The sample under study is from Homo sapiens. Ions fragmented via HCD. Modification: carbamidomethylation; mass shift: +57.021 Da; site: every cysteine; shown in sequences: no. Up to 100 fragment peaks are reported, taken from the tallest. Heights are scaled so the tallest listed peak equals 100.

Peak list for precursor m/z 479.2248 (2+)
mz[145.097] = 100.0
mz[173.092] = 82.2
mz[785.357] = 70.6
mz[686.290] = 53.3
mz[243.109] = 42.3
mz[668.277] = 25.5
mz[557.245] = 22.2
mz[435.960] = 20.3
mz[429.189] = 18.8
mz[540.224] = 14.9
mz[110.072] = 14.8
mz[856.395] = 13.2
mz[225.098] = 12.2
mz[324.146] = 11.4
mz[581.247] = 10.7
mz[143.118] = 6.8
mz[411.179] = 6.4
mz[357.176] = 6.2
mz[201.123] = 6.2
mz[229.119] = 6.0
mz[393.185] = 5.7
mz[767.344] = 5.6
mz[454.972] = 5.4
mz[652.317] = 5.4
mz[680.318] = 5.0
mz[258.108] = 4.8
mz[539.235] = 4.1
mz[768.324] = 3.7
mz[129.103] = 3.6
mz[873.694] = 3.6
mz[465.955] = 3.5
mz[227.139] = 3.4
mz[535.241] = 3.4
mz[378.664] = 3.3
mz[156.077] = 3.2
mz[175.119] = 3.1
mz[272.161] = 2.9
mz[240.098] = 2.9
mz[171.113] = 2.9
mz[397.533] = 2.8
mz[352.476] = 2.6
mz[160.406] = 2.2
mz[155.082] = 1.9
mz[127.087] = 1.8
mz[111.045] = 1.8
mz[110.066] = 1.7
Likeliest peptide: TAVEQWHS
Confidence: confident
Also possible: none
PTMs: none
Monoisotopic mass: 956.4352 Da
Precursor error: -0.2 ppm
Explained intensity: 87%
Bonds covered: 6 of 7
Species: Homo sapiens
Measured neutral mass: 956.435 Da
Residues whose order the peaks leave open: H7-S8
Peak identities: {"110.072": "immonium H", "143.118": "internal AV-28", "145.097": "a2", "155.082": "b2-18", "171.113": "internal AV", "173.092": "b2", "201.123": "internal VE-28", "225.098": "y2-18", "229.119": "internal VE", "240.098": "internal EQ-18", "243.109": "y2", "258.108": "internal EQ", "272.161": "b3", "324.146": "internal WH", "357.176": "internal VEQ", "393.185": "y6^2", "411.179": "y3-18", "429.189": "y3", "539.235": "y4-18", "540.224": "y4-17", "557.245": "y4", "581.247": "internal EQWH", "668.277": "y5-18", "686.290": "y5", "767.344": "y6-18", "785.357": "y6", "856.395": "y7"}